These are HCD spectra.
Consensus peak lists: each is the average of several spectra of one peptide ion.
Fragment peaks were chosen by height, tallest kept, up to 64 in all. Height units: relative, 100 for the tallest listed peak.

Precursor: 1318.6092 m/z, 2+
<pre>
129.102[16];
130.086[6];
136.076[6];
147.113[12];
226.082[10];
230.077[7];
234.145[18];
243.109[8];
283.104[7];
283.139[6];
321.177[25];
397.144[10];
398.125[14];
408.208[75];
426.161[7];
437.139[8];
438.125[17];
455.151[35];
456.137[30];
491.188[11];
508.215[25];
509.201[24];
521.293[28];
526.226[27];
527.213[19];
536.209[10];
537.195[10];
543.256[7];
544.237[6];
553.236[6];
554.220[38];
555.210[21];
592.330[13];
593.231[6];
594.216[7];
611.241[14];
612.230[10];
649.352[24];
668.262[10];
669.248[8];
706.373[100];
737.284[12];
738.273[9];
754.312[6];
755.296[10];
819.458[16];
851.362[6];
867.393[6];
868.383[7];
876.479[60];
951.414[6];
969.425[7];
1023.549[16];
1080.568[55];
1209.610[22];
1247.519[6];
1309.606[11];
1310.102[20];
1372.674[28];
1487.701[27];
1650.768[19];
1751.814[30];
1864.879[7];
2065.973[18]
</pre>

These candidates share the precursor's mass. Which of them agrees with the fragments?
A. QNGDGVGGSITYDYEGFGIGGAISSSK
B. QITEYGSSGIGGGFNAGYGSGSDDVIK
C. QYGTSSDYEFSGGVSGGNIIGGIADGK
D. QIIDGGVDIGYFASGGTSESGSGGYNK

Selected: A, QNGDGVGGSITYDYEGFGIGGAISSSK. Looking at matched b and y ions, we get 19 for A, 1 for B, 1 for C and 1 for D.

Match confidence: very strong, 99%
Assignments: 706.373 -> y8 | 408.208 -> y4 | 876.479 -> y10 | 1080.568 -> y12 | 554.220 -> b6-NH3 | 455.151 -> b5-NH3 | 1751.814 -> y17 | 1372.674 -> y14 | 521.293 -> y5 | 1487.701 -> y15 | 321.177 -> y3 | 649.352 -> y7 | 1209.610 -> y13 | 1310.102 -> precursor-NH3++ | 1650.768 -> y16 | 234.145 -> y2 | 2065.973 -> y21 | 819.458 -> y9 | 129.102 -> y1-H2O | 1023.549 -> y11 | 611.241 -> b7-NH3 | 592.330 -> y6 | 147.113 -> y1 | 1309.606 -> precursor-H2O++ | 226.082 -> b2-NH3 | 397.144 -> b4-H2O | 668.262 -> b8-NH3 | 755.296 -> b9-NH3 | 243.109 -> b2 | 969.425 -> b11-NH3 | 868.383 -> b10-NH3 | 230.077 -> int. GDG | 283.104 -> b3-NH3 | 136.076 -> immonium Y | 867.393 -> b10-H2O | 130.086 -> y1-NH3 | 754.312 -> b9-H2O | 553.236 -> b6-H2O | 1247.519 -> b13-NH3